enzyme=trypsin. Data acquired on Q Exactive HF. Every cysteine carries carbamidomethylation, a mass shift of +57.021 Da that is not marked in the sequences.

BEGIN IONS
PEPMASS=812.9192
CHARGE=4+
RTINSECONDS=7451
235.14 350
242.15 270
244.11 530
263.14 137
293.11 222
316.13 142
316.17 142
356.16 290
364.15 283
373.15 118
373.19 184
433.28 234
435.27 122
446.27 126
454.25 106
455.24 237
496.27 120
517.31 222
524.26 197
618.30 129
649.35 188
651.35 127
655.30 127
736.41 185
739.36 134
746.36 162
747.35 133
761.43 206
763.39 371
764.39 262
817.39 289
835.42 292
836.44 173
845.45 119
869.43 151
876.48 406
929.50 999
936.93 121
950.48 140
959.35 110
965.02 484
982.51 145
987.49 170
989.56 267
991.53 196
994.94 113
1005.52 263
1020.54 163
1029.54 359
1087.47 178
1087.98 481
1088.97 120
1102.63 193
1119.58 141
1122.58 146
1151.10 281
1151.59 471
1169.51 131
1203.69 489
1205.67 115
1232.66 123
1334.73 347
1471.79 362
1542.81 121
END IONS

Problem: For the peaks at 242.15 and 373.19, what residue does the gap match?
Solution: The interval measures 131.04 and matches methionine (M), residue mass 131.04.

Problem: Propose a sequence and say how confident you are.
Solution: QLMVYEALGWEAPAFAHMTLIINSETGKK, 99%

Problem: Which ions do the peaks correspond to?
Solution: 235.14: VY-CO internal, 242.15: b2, 244.11: GW internal, 263.14: VY internal, 293.11: YE internal, 316.13: WE internal, 316.17: PAF internal, 356.16: b3-NH3, 364.15: YEA internal, 373.15: GWE internal, 373.19: b3, 433.28: y4, 454.25: b4-H2O, 455.24: b4-NH3, 524.26: PAFAH internal, 618.30: b5-NH3, 649.35: y6, 655.30: PAFAHM internal, 736.41: y13^2, 746.36: b6-H2O, 747.35: b6-NH3, 763.39: y7, 817.39: b7-H2O, 836.44: y15-H2O^2, 845.45: y15^2, 876.48: y8, 929.50: y17^2, 965.02: y18^2, 987.49: b9-H2O, 989.56: y9, 1020.54: y19-H2O^2, 1029.54: y19^2, 1122.58: y20^2, 1151.10: y21^2, 1151.59: y21^2 13C, 1203.69: y11, 1334.73: y12, 1471.79: y13, 1542.81: y14

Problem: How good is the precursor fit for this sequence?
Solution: The deviation from the calculated m/z of 812.9175 is +2.1 ppm.

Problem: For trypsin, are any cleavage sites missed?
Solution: 1 (after K28).

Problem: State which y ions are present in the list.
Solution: y4, y6, y7, y8, y9, y11, y12, y13, y14, y15, y17, y18, y19, y20 and y21.